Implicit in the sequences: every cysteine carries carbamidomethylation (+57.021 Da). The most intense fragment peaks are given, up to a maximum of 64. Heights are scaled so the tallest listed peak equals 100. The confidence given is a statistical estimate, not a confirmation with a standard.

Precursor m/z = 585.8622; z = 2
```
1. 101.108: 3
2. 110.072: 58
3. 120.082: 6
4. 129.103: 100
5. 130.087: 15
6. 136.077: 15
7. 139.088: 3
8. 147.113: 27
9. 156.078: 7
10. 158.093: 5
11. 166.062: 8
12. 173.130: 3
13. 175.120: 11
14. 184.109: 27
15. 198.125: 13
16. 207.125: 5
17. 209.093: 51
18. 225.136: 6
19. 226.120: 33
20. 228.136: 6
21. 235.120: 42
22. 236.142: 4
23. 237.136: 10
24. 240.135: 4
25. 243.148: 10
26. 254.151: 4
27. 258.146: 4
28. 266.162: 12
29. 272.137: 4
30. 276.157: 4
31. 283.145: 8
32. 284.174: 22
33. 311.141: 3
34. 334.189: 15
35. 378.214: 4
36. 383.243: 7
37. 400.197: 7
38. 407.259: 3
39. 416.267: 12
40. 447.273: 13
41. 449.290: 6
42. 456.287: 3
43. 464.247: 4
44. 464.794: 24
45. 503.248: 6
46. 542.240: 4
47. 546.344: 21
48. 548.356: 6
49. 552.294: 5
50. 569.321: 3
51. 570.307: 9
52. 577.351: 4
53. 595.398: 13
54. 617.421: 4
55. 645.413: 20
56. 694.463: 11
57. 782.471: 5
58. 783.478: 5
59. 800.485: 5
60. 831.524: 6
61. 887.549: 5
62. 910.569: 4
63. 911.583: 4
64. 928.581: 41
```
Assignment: NKPHVLVVHK (99%)
Mods: none
Chemical formula: C54H91N17O12
Mass error: +5.6 ppm
Cleavages seen: 7 of 9
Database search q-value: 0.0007
Neutral mass: 1169.710 Da
Termini: one end was not made by the enzyme
Matched peaks:
```
1. 101.108: 3 <immonium K>
2. 110.072: 58 <immonium H>
3. 120.082: 6 <n/a>
4. 129.103: 100 <y1-H2O>
5. 130.087: 15 <y1-NH3>
6. 136.077: 15 <n/a>
7. 139.088: 3 <n/a>
8. 147.113: 27 <y1>
9. 156.078: 7 <n/a>
10. 158.093: 5 <n/a>
11. 166.062: 8 <n/a>
12. 173.130: 3 <n/a>
13. 175.120: 11 <n/a>
14. 184.109: 27 <n/a>
15. 198.125: 13 <n/a>
16. 207.125: 5 <n/a>
17. 209.093: 51 <n/a>
18. 225.136: 6 <b2-H2O>
19. 226.120: 33 <b2-NH3>
20. 228.136: 6 <n/a>
21. 235.120: 42 <n/a>
22. 236.142: 4 <n/a>
23. 237.136: 10 <n/a>
24. 240.135: 4 <n/a>
25. 243.148: 10 <b2>
26. 254.151: 4 <n/a>
27. 258.146: 4 <n/a>
28. 266.162: 12 <y2-H2O>
29. 272.137: 4 <n/a>
30. 276.157: 4 <n/a>
31. 283.145: 8 <n/a>
32. 284.174: 22 <y2>
33. 311.141: 3 <n/a>
34. 334.189: 15 <internal PHV>
35. 378.214: 4 <n/a>
36. 383.243: 7 <y3>
37. 400.197: 7 <n/a>
38. 407.259: 3 <n/a>
39. 416.267: 12 <y7++>
40. 447.273: 13 <internal PHVL>
41. 449.290: 6 <internal HVLV>
42. 456.287: 3 <n/a>
43. 464.247: 4 <n/a>
44. 464.794: 24 <y8++>
45. 503.248: 6 <n/a>
46. 542.240: 4 <n/a>
47. 546.344: 21 <internal PHVLV>
48. 548.356: 6 <n/a>
49. 552.294: 5 <n/a>
50. 569.321: 3 <n/a>
51. 570.307: 9 <n/a>
52. 577.351: 4 <precursor-NH3++>
53. 595.398: 13 <y5>
54. 617.421: 4 <n/a>
55. 645.413: 20 <internal PHVLVV>
56. 694.463: 11 <y6>
57. 782.471: 5 <n/a>
58. 783.478: 5 <n/a>
59. 800.485: 5 <n/a>
60. 831.524: 6 <y7>
61. 887.549: 5 <b8>
62. 910.569: 4 <n/a>
63. 911.583: 4 <n/a>
64. 928.581: 41 <y8>
```

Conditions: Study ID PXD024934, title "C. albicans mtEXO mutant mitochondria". The sample comes from Candida albicans. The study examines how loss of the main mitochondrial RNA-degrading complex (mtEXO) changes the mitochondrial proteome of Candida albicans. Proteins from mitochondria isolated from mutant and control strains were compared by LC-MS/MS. Sample details: material: isolated mitochondria; extract: FASP trypsin digest. Proteins were proteolysed with trypsin. These are HCD spectra acquired on LTQ Orbitrap Elite.